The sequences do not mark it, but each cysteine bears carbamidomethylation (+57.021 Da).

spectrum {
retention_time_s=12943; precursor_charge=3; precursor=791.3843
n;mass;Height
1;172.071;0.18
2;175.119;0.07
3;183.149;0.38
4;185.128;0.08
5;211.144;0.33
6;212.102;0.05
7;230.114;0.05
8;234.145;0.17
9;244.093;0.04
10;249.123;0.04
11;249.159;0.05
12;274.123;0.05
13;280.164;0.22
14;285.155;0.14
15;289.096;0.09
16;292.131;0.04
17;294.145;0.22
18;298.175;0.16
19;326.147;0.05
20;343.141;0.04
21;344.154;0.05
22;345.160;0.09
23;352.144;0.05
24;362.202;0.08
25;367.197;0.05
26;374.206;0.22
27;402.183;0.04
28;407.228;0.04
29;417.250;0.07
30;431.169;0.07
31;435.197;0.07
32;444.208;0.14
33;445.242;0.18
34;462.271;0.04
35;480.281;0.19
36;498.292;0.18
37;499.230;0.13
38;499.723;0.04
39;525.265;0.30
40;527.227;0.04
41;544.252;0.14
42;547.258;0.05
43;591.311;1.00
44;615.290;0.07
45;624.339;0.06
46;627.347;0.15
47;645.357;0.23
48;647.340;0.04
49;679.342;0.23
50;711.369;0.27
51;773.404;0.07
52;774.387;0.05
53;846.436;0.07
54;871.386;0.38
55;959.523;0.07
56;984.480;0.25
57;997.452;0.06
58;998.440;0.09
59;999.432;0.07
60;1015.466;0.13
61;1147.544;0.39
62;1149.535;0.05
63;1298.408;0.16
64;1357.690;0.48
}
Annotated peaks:
- 1357.690: y11
- 1147.544: y9
- 871.386: y7
- 525.265: y4
- 711.369: y6
- 984.480: y8
- 679.342: y11++
- 374.206: int PLY
- 234.145: y2
- 544.252: b5
- 1015.466: b10
- 345.160: b3
- 998.440: b10-NH3
- 362.202: y3
- 185.128: b2
- 615.290: b6
- 431.169: int CQAA
- 624.339: y5
- 997.452: b10-H2O
- 344.154: int NTQ
- 326.147: int NTQ-H2O
- 527.227: b5-NH3
Putative peptide: ALCQAAGNTQPLYLCSVYQSK (confidence 0.99)
Matched intensity: 41%
Bond coverage: 13 of 20
Neutral mass: 2371.131 Da
Order not shown by the fragments: A1-L2, Q4-A5, G7-Q10, P11-L12, S20-K21

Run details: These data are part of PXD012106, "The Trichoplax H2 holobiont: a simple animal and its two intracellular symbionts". This one is from Trichoplax sp. H2. Conditions of this sample: material: whole animals. Digestion: trypsin. These are HCD spectra acquired on Q Exactive.